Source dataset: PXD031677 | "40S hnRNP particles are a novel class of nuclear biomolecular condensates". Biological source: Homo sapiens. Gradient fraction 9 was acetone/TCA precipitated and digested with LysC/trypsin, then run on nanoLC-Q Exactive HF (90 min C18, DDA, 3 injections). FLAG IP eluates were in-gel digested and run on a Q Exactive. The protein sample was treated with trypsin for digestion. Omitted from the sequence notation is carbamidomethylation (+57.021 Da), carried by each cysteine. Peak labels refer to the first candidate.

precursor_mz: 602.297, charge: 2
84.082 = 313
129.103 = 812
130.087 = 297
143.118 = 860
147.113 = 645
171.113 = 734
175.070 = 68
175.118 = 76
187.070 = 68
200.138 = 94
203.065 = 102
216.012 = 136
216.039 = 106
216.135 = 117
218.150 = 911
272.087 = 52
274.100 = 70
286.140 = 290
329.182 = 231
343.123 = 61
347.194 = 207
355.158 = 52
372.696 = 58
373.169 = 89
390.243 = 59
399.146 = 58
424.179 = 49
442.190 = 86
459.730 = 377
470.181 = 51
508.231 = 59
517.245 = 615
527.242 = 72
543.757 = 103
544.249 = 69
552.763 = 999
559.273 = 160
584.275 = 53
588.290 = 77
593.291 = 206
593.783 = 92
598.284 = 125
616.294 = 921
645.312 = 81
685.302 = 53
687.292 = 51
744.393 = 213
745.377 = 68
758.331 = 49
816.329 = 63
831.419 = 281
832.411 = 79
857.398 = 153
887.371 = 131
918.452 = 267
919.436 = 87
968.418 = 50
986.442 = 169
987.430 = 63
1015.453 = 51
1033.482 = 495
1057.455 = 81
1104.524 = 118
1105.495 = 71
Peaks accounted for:
84.082  imm(K-NH3)
129.103  y1-H2O
130.087  y1-NH3
143.118  a2
147.113  y1
171.113  b2
175.070  int SS
187.070  int AD
200.138  y2-H2O
203.065  int DS
216.135  int SK
218.150  y2
286.140  b3
329.182  y3-H2O
347.194  y3
355.158  b4-H2O
372.696  y7++
373.169  b4
442.190  b5-H2O
459.730  y9++
508.231  y10-H2O++
517.245  y10++
543.757  y11-H2O++
544.249  y11-NH3++
552.763  y11++
559.273  y5
588.290  b6
593.291  parent-H2O++
593.783  parent-NH3++
598.284  y6-H2O
616.294  y6
645.312  b7
744.393  y7
831.419  y8
857.398  b9
918.452  y9
986.442  b10
1033.482  y10
1104.524  y11
Top hit: VADSSKGPDEAK
Estimated confidence: 0.99
Alternatives: none in contention
Modified residues: none; Formula: C49H82N14O21; Calculated mass: 1202.5779 Da; Matched intensity: 87%; Organism: Homo sapiens; Order not shown by the fragments: P8-D9